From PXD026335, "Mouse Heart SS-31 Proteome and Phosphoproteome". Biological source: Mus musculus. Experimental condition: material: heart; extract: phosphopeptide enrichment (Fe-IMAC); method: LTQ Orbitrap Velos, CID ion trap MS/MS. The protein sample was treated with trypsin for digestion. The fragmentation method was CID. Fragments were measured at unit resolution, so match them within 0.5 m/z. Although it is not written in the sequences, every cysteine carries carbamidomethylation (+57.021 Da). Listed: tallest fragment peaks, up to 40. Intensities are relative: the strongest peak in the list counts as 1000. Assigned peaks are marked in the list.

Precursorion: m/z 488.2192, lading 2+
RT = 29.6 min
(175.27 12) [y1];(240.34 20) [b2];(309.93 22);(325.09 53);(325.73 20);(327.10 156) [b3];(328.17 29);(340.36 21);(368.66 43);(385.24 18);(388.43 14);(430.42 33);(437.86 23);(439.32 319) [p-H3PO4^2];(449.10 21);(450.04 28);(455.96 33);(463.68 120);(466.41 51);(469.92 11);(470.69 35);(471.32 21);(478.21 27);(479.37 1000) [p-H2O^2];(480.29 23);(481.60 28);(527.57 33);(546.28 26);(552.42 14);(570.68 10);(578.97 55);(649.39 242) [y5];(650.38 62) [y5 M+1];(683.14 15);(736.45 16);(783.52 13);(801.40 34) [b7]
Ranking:
#1 (pyro)-QQSPS(ph)PIR (secure)
PTMs: cyclisation to pyroglutamate on the N-terminus and phosphorylation on S5 | Calculated mass: 974.4223 Da | Error: +1.6 ppm | Backbone bonds with an ion: 3 of 7 | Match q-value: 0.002 | Protein: Titin (Ttn, A2ASS6) | Organism: Mus musculus | Measured neutral mass: 974.424 Da